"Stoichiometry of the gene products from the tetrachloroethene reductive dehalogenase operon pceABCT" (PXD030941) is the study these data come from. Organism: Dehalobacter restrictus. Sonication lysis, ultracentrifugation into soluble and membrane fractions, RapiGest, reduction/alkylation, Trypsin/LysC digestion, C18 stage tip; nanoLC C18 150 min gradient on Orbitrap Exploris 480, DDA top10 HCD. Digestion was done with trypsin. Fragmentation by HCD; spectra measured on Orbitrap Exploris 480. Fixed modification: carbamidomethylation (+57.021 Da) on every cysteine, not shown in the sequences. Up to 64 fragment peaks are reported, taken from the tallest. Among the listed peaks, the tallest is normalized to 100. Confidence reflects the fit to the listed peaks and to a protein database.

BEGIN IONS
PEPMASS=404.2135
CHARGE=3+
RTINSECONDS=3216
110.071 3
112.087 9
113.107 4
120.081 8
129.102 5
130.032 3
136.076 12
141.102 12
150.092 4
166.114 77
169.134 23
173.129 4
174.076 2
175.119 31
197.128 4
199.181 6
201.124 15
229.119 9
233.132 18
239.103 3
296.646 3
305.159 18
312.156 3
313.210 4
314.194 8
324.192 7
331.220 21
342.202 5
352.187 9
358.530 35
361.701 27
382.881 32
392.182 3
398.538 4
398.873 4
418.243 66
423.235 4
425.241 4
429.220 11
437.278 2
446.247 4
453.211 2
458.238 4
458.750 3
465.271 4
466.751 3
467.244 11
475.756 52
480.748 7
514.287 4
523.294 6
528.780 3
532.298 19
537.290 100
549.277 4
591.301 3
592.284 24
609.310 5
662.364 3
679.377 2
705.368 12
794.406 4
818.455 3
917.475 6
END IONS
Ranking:
1. M[Oxidation]LDLLYDRR (0.99)
Modifications: oxidation on M1
Chemical formula: C52H87N15O16S
Calculated monoisotopic mass: 1209.6176 Da
Precursor error: +0.9 ppm
Matched intensity: 65%
Protein's organism: Dehalobacter restrictus
Measured neutral mass: 1209.619 Da
Residues whose order the peaks leave open: none
Peak assignments:
112.09  imm(R-NH3)
136.08  imm(Y)
166.11  y2++
175.12  y1+
197.13  b2-CH4SO+
201.12  int(LD-CO)
229.12  int(LD)
233.13  a2+
296.65  y4-NH3++
305.16  y4++
312.16  b3-CH4SO+
313.21  y2-H2O+
314.19  y2-NH3+
331.22  y2+
342.20  int(LDL)
361.70  y5++
382.88  precursor-CH4SO+++
392.18  int(LYD)
398.54  precursor-NH3+++
398.87  precursor-NH3+++ isotope
418.24  y6++
425.24  b4-CH4SO+
429.22  y3-NH3+
446.25  y3+
466.75  y7-H2O++
467.24  y7-NH3++
475.76  y7++
523.29  y8-H2O++
532.30  y8++
591.30  y4-H2O+
592.28  y4-NH3+
609.31  y4+
705.37  y5-NH3+
818.46  y6-NH3+